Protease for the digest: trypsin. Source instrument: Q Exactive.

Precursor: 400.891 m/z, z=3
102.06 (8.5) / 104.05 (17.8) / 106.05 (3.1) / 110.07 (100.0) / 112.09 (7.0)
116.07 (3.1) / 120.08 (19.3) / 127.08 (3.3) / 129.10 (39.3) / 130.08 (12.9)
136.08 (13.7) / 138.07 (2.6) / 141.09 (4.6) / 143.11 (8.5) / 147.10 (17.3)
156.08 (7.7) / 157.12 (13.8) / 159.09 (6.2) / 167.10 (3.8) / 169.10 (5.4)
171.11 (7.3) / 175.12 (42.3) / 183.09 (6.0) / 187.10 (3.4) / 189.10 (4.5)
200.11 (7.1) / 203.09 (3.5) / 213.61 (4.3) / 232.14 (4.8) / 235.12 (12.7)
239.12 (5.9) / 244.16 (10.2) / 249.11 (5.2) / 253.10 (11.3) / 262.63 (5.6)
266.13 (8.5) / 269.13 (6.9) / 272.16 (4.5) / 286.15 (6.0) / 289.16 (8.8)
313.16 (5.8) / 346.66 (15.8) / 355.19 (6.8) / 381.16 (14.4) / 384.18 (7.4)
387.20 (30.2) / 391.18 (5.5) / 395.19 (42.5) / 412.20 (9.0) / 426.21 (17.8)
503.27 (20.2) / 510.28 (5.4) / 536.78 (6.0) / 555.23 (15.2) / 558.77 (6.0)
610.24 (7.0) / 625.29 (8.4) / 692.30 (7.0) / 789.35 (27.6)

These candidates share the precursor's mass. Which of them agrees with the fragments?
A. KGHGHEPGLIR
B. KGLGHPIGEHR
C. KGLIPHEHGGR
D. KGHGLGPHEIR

(C)
Matched b and y fragment ions: 2 for A, 2 for B, 7 for C and 2 for D.

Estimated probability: 99%
Fragment annotation:
* 110.07 = immonium H
* 112.09 = immonium R-NH3
* 169.10 = b2-NH3+
* 175.12 = y1+
* 213.61 = y4++
* 232.14 = y2+
* 269.13 = y5-H2O++
* 289.16 = y3+
* 346.66 = y6++
* 395.19 = y7++
* 536.78 = y10++